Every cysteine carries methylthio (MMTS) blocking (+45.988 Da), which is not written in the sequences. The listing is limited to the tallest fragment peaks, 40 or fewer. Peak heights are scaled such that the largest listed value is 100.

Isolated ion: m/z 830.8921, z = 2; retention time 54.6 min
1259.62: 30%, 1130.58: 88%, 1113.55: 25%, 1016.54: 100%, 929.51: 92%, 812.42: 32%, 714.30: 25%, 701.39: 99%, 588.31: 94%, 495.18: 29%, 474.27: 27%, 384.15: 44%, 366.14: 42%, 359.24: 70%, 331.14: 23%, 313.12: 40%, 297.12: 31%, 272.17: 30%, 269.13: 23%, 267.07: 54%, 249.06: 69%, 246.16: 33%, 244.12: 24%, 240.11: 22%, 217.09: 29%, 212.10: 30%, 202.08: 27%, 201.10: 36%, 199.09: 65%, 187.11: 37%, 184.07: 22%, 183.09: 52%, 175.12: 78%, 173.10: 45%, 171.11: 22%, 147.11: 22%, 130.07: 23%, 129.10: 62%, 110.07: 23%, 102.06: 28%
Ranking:
* EAGGSENSVEINDLAR: near certain, 99%
Mods: none
Elemental formula: C66H109N21O29
Calculated monoisotopic mass: 1659.7700 Da
Error: -0.2 ppm
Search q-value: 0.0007
Species: Solanum tuberosum
Precursor neutral mass: 1659.770 Da
Labelled peaks:
246.16: y2
359.24: y3
474.27: y4
588.31: y5
701.39: y6
929.51: y8
1016.54: y9
1130.58: y10
1259.62: y11
812.42: y7-18
1113.55: y10-17
297.12: b4-18
384.15: b5-18
102.06: a1
184.07: int(NS-18)
202.08: int(NS)

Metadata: Sample origin: Solanum tuberosum. Conditions of this sample: material: tuber tissue. Protein digestion was performed with trypsin. MS used: Q Exactive.